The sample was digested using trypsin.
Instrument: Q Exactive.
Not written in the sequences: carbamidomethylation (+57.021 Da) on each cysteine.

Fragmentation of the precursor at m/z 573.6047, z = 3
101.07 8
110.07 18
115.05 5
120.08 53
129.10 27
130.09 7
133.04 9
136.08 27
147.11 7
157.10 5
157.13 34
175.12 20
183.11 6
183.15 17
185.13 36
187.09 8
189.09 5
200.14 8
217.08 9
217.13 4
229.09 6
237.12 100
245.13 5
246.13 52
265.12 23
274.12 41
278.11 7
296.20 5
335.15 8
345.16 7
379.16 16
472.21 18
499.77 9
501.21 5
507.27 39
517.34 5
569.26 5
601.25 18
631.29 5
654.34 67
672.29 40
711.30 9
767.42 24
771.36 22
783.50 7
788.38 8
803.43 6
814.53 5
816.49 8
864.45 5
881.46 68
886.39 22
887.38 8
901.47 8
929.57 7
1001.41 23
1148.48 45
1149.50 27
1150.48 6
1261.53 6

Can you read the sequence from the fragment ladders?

With m/z 573.6047 and charge 3+, the precursor has a neutral mass of 1717.792 Da.

Take water plus a proton (19.018) as the start and read the y series from the C-terminus:
y1 175.12: +156.10 = R
y2 335.15: +160.03 = C(+57.02)
y3 472.21: +137.06 = H
y4 601.25: +129.04 = E
y5 672.29: +71.04 = A
y6 771.36: +99.07 = V
y7 886.39: +115.03 = D
y8 1001.41: +115.02 = D
y9 1148.48: +147.07 = F
What remains between the final y ion and the whole peptide (MH+)? 570.32 = an unassigned stretch

That gives {570.32}FDDVAEHCR; these steps do not settle the rest.

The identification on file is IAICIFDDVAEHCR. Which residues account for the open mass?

The gap of 570.32 is IAIC[Carbamidomethyl]I, calculated 570.320.
Peptide mass: 1717.792 Da (calculated).

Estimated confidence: 99%
Ion assignments: 110.07: Imm-H; 120.08: Imm-F; 133.04: Imm-C(cam); 157.13: a2; 175.12: y1; 185.13: b2; 335.15: y2; 345.16: internal-AIC; 472.21: y3; 501.21: y8++; 601.25: y4; 631.29: y10++; 672.29: y5; 711.30: y11++; 771.36: y6; 886.39: y7; 1001.41: y8; 1148.48: y9
Probably co-isolated: TYNLFGQFR/2 at m/z 573.29, with 265.12: b2; 379.16: b3; 507.27: y4; 654.34: y5; 767.42: y6; 881.46: y7